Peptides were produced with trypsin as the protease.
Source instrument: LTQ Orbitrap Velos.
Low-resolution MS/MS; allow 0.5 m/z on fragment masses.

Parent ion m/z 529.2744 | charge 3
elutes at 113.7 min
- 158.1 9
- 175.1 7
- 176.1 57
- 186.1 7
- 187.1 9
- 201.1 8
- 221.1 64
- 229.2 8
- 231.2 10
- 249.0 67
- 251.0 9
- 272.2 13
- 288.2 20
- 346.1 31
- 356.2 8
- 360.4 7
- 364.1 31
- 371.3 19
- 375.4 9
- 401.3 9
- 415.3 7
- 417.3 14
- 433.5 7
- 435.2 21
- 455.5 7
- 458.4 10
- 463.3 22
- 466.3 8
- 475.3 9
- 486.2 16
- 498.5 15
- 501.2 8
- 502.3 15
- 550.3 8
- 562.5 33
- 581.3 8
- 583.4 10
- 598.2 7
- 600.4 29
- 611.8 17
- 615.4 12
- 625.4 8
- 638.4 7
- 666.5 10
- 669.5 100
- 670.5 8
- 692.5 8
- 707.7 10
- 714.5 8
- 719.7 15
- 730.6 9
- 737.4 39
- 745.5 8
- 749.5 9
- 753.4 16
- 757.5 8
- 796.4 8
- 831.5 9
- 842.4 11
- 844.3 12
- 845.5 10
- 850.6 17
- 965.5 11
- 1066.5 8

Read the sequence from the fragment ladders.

The precursor, m/z 529.2744 with charge state 3+, has neutral mass 1584.801 Da.

Reading from the C-terminal end, the y series starts at water plus a proton (19.018):
y1 175.1: +156.1 = R
y2 272.2: +97.1 = P
y3 371.3: +99.1 = V
y4 486.2: +114.9 = D
y5 600.4: +114.2 = N
y6 737.4: +137.0 = H
y7 850.6: +113.2 = L/I
Subtracting the last y ion from MH+: 735.2 = a gap of unknown composition

b fragments, read from the N-terminus, starting with one proton (1.007):
b2 249.0: +248.0 = a mass that would fit F + T, or M(+15.99) + T
b3 364.1: +115.1 = D
b4 463.3: +99.2 = V
b5 550.3: +87.0 = S

Between the cleavages of b 550.3 and y 850.6, by the precursor mass: 185.9 = a mass that would fit W, or A + D, or E + G, or S + V

These singly charged ions give only part of the sequence: <248.0>DVS<185.9>LHNDVPR. Read L as L or I.

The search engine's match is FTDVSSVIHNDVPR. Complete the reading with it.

The gap of 248.0 is FT, calculated 248.116.
The gap of 185.9 is SV, calculated 186.100.
The peptide's calculated mass is 1584.790 Da.

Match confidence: 99%
Matched peaks: 158.1: y1-NH3; 175.1: y1; 186.1: y3²⁺; 221.1: a2; 231.2: b2-H2O; 249.0: b2; 272.2: y2; 346.1: b3-H2O or y9³⁺; 364.1: b3; 371.3: y3; 375.4: y10³⁺; 435.2: a4; 463.3: b4; 475.3: y8²⁺; 486.2: y4; 550.3: b5; 562.5: y10²⁺; 600.4: y5; 611.8: y11²⁺; 669.5: y12²⁺; 737.4: y6; 850.6: y7